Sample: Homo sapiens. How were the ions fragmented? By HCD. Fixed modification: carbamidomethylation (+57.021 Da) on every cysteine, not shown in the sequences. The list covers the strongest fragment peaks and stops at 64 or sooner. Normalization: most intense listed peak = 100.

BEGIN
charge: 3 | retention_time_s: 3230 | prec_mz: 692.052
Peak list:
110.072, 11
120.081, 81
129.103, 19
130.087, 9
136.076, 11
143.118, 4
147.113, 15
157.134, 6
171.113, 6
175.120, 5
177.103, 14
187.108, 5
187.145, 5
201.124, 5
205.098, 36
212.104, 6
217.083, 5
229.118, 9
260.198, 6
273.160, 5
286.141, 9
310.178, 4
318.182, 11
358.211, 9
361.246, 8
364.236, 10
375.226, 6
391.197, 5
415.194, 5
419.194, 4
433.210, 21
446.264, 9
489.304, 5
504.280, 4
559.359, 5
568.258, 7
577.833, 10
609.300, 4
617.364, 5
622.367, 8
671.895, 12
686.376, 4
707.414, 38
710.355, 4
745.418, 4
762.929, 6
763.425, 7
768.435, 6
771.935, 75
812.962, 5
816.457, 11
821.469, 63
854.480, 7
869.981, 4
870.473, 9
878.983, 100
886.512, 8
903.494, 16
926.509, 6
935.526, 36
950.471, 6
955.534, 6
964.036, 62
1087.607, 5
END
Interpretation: FGLDVEAVRTLLNSGLEKL (0.90)
Modifications: none
Elemental formula: C93H156N24O29
Calculated mass: 2073.1470 Da
Explained intensity: 69%
From protein: Spermatogenesis-associated protein 20 (SPATA20, Q8TB22)
Protein's organism: Homo sapiens
Measured neutral mass: 2073.134 Da
Matched peaks: 878.983 (y16++), 120.081 (Imm-F), 771.935 (y14++), 821.469 (y15++), 964.036 (y18++), 707.414 (y13++), 205.098 (b2), 935.526 (y17++), 433.210 (b4), 177.103 (a2), 671.895 (y12++), 318.182 (b3), 870.473 (y16-NH3++), 229.118 (int. LD), 622.367 (y11++), 763.425 (y14-NH3++), 260.198 (y2), 955.534 (y18-NH3++), 926.509 (y17-H2O++), 762.929 (y14-H2O++), 415.194 (b4-H2O), 1087.607 (y10), 812.962 (y15-NH3++), 869.981 (y16-H2O++), 686.376 (parent-NH3+++)